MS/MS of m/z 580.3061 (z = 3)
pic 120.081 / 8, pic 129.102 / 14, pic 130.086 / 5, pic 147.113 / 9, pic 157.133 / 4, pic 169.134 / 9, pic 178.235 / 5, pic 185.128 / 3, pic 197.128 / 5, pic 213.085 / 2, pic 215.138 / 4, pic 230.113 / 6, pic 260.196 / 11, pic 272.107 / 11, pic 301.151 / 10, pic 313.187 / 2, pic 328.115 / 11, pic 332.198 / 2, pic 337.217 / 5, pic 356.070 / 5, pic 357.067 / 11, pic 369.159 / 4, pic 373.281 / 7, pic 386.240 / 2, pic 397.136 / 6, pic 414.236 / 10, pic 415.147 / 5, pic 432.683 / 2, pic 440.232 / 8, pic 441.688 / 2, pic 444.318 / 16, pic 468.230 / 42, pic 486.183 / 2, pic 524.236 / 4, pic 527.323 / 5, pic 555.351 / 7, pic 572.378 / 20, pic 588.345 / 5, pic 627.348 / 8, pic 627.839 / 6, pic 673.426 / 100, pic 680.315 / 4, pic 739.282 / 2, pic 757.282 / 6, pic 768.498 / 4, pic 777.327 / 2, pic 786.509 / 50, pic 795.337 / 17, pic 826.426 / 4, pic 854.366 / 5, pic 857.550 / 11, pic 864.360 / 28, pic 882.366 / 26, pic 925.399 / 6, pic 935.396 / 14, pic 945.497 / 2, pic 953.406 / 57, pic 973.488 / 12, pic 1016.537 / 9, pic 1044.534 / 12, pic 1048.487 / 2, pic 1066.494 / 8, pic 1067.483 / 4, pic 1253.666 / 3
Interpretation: C[+39.9949]KPVPDDSALTQALLK
Probability correct: 75%
Precursor neutral mass: 1737.896 Da
Peak labels: 147.11 y1; 260.20 y2; 373.28 y3; 444.32 y4; 572.38 y5; 673.43 y6; 337.22 y6++; 786.51 y7; 857.55 y8; 272.11 b2; 369.16 b3; 468.23 b4; 680.32 b6; 795.34 b7; 882.37 b8; 441.69 b8++; 953.41 b9; 1066.49 b10; 129.10 y1-H2O; 130.09 y1-NH3; 555.35 y5-NH3; 768.50 y7-H2O; 1253.67 y12-H2O; 627.35 y12-H2O++; 627.84 y12-NH3++; 777.33 b7-H2O; 864.36 b8-H2O; 432.68 b8-H2O++; 935.40 b9-H2O; 1048.49 b10-H2O; 440.23 a4; 157.13 internal-AL-CO; 169.13 internal-PV-CO; 185.13 internal-AL; 197.13 internal-PV; 213.09 internal-PD; 215.14 internal-LT; 230.11 internal-TQ; 301.15 internal-TQA; 313.19 internal-QAL; 328.12 internal-PDD; 414.24 internal-ALTQ; 415.15 internal-PDDS; 486.18 internal-PDDSA; 524.24 internal-PVPDD

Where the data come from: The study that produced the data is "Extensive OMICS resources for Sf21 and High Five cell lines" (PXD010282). Species listed for the study: Spodoptera frugiperda and Trichoplusia ni. Sample details: strain: High Five; material: cells; extract: tryptic peptides, high pH reversed-phase prefractionated; method: MaxQuant Andromeda peak list, HCD FTMS. The proteins had been digested by trypsin. Charge deconvolution was applied to those fragments whose charge was readable.